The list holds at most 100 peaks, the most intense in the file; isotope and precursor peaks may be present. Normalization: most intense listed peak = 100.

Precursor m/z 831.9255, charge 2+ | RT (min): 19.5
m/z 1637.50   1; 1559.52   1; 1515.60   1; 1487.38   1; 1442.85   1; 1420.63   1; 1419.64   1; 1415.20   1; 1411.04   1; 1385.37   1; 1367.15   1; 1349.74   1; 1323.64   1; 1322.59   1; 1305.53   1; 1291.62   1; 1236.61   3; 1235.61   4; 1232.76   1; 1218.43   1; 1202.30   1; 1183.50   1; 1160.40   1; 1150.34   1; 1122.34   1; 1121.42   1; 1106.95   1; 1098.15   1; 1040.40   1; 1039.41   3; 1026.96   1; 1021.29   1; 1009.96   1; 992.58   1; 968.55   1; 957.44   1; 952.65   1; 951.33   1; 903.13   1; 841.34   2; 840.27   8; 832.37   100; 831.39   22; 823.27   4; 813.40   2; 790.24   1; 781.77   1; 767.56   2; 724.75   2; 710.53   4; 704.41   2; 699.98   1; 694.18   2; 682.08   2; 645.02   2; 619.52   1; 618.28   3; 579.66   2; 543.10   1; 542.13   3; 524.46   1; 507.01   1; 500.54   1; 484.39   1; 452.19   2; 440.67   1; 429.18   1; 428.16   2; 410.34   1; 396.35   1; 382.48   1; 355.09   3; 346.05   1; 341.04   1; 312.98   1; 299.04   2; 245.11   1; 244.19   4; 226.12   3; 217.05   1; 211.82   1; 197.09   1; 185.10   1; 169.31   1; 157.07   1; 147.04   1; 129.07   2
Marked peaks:
129.07 → y1-H2O
147.04 → y1
312.98 → a3
341.04 → b3
428.16 → b4
429.18 → b4 M+1
507.01 → b5-H2O
542.13 → y5
618.28 → y12²⁺
767.56 → y15²⁺
840.27 → y8
841.34 → y8 M+1
951.33 → y9-NH3
968.55 → y9
1039.41 → y10
1040.40 → y10 M+1
1121.42 → b11
1218.43 → b12
1235.61 → y12
1236.61 → y12 M+1
1322.59 → y13
1323.64 → y13 M+1
1515.60 → y15-H2O
ID: [Acetyl]-SNPSPVAKPSNPSNPK, confident, 99%
PTMs: acetylation on the N-terminus | Calculated monoisotopic mass: 1661.8373 Da | Precursor mass error: -0.5 ppm | Backbone bonds with an ion: 9 of 15 | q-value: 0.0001 | Protein match: Peptidyl-prolyl cis-trans isomerase D (ppid.L, A0A1L8HUD3) | Stretches of unproven order: N2-P3, P5-V6, P9-N11, S13-P15

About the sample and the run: Sample: Xenopus laevis. Recorded for this sample: material: egg extract; extract: biotinylated H3.3 N-terminal tail peptide pull-down, streptavidin beads. Digest: trypsin. How were the spectra acquired? On Orbitrap Fusion, using HCD. MS2 resolution: low (0.5 m/z tolerance).